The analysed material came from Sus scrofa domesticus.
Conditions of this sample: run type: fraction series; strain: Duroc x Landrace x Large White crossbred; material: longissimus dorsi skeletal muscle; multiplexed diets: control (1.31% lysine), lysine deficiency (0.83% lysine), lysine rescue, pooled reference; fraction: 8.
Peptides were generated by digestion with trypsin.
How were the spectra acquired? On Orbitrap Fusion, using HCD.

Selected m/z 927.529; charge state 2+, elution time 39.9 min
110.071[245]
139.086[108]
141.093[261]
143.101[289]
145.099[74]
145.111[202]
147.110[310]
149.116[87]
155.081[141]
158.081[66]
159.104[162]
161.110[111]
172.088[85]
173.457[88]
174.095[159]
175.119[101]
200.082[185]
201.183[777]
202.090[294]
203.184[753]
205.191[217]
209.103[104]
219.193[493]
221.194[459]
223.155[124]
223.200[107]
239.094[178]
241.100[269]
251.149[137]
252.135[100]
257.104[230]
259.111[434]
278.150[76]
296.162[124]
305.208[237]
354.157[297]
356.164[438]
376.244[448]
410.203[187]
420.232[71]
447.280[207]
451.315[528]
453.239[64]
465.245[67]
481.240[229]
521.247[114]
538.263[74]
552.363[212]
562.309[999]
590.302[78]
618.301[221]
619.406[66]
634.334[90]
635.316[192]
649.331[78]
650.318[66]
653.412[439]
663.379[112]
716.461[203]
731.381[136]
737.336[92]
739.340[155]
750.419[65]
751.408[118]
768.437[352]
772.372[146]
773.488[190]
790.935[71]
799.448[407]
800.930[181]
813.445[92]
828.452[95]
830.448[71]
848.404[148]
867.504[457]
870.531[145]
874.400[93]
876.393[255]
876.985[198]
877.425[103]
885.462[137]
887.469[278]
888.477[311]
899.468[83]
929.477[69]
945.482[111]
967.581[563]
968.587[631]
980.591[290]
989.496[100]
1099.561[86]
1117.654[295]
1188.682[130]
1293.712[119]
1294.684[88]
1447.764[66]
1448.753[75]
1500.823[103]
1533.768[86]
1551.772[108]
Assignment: [iTRAQ8plex]-AADPIDPPGPPAK[iTRAQ8plex]
Confidence: confident, 99%
Calculated mass: 1853.0508 Da
Share of listed intensity explained: 24%
Cleavages seen: 9 of 12
Fragment annotation: 305.208 is cleaved tag, 376.244 is b1, 447.280 is b2, 451.315 is y1, 562.309 is b3, 619.406 is y3, 716.461 is y4, 731.381 is y12-NH3++, 773.488 is y5, 870.531 is y6, 887.469 is b6, 888.477 is b6 13C, 967.581 is y7, 968.587 is y7 13C